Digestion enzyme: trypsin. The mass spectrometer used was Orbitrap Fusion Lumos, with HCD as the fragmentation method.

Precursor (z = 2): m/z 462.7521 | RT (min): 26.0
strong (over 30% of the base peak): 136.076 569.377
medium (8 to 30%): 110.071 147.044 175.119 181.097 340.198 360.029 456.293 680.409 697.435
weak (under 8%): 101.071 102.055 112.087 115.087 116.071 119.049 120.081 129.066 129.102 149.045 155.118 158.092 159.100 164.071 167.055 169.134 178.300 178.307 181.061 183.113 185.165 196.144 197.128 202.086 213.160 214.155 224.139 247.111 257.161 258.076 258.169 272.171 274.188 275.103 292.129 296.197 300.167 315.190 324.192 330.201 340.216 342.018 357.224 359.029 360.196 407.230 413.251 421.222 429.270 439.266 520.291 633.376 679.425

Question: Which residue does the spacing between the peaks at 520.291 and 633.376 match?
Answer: The match is leucine or isoleucine (L/I): gap 113.085, residue mass 113.084.

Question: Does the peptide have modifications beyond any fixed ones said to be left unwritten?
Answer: Yes. Modification entry: oxidation on M5.

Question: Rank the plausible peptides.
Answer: YQIVM(ox)VR [near certain]

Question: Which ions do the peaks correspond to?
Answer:
m/z 136.08: immonium Y
m/z 569.38: y5-CH4SO
m/z 456.29: y4-CH4SO
m/z 175.12: y1
m/z 697.44: y6-CH4SO
m/z 357.22: y3-CH4SO
m/z 292.13: b2
m/z 257.16: y2-NH3
m/z 520.29: y4
m/z 274.19: y2
m/z 275.10: b2-NH3
m/z 158.09: y1-NH3
m/z 633.38: y5
m/z 421.22: y3
m/z 101.07: immonium Q
m/z 112.09: immonium R-NH3
m/z 360.20: IVM(ox) internal

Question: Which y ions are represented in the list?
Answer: y1, y2, y3, y4 and y5.

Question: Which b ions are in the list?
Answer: b2.

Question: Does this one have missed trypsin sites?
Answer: None present.